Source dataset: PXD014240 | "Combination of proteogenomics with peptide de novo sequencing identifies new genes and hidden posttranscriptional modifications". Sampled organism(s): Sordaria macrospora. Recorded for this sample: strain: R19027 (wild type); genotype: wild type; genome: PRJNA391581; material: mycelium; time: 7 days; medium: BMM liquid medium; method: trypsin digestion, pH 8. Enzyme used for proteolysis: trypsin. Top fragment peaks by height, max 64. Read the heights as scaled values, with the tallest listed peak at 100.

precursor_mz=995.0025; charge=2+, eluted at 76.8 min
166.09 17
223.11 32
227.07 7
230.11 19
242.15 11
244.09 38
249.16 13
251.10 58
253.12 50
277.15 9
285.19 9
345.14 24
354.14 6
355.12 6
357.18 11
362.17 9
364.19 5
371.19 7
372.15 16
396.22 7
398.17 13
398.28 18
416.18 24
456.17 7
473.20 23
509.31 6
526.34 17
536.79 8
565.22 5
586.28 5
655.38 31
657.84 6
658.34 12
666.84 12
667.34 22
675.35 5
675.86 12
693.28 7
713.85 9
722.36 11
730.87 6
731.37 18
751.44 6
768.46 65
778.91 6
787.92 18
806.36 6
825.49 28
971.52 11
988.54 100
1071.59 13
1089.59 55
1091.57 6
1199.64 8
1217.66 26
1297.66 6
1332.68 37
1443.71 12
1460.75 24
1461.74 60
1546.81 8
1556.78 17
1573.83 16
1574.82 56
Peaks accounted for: y1 166.09, y2 253.12, y3 416.18, b3 285.19, b4 398.28, b5 526.34, b6 655.38, b7 768.46, b8 825.49, b9 988.54, b10 1089.59, b11 1217.66, b12 1332.68, b12^2+ 666.84, b13^2+ 730.87, b14 1573.83, y3-H2O 398.17, b5-NH3 509.31, b7-NH3 751.44, b9-NH3 971.52, b10-H2O 1071.59, b11-H2O 1199.64, b12-H2O^2+ 657.84, b13-NH3 1443.71, b13-NH3^2+ 722.36, int YS-CO 223.11, int TQ 230.11, int LQ 242.15, int QD 244.09, int IY-CO 249.16, int YS 251.10, int IY 277.15, int TQD 345.14, int DQI 357.18, int IYS 364.19, int LQE 371.19, int QDQ 372.15, int TQDQ 473.20
Top candidate: KGVLQELGYTQDQIYSF (firm)
Modifications: none | Precursor mass error: +0.7 ppm | Share of listed intensity explained: 71% | Backbone bonds with an ion: 14 of 16 | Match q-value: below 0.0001 | Protein: NADH-cytochrome b5 reductase (SMACR_03076, A0A8S8ZR34) | Organism: Sordaria macrospora | Observed mass: 1987.990 Da